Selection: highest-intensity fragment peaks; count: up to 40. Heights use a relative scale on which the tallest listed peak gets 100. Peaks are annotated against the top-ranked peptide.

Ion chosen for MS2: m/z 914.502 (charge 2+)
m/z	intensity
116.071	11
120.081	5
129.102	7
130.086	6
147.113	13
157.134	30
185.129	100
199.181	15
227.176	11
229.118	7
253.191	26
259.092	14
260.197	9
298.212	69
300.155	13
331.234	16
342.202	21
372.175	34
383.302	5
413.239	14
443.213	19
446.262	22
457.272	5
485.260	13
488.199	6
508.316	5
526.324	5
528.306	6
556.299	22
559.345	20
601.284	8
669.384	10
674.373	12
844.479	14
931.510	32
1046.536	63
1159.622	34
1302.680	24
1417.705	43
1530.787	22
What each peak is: y1 +K (147.113) | y2 +L (260.197) | y3 +A (331.234) | y4 +D (446.262) | y5 +I (559.345) | y6 +D (674.373) | y8 +GL (844.479) | y9 +S (931.510) | y10 +D (1046.536) | y11 +I (1159.622) | y12 +E(me) (1302.680) | y13 +D (1417.705) | y14 +L (1530.787) | b2 +IA (185.129) | b3 +I (298.212) | b5 +LD (526.324) | b6 +E(me) (669.384) | y1-18 (129.102) | y1-17 (130.086) | b5-18 (508.316) | a2 (157.134) | int. IL-28 (199.181) | int. IL (227.176) | int. LD (229.118) | int. DE(me) (259.092) | int. IDA (300.155) | int. ILD (342.202) | int. LDE(me) (372.175) | int. AILD (413.239) | int. ILDE(me) (485.260)
Rank 1: IAILDE(me)IDSGLDIDALK
Reliability: highly likely
Modifications: methylation on E6; Elemental formula: C81H138N18O29; Monoisotopic mass: 1826.9877 Da; Cleavages seen: 14 of 16; Source protein: Vegetative protein 296 (sufC, P80866); Location: 168-184; Taxon: Bacillus subtilis; Measured neutral mass: 1826.989 Da

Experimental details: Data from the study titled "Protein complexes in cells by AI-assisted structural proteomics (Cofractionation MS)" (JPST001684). Species of origin: Bacillus subtilis subsp. subtilis str. 168. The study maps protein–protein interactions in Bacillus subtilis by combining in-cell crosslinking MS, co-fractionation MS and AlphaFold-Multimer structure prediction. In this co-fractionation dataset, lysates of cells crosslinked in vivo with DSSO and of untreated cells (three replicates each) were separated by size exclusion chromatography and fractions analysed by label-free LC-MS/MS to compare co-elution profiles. Sample conditions: strain: 168. Proteins were digested with trypsin. Spectra were acquired on Q Exactive.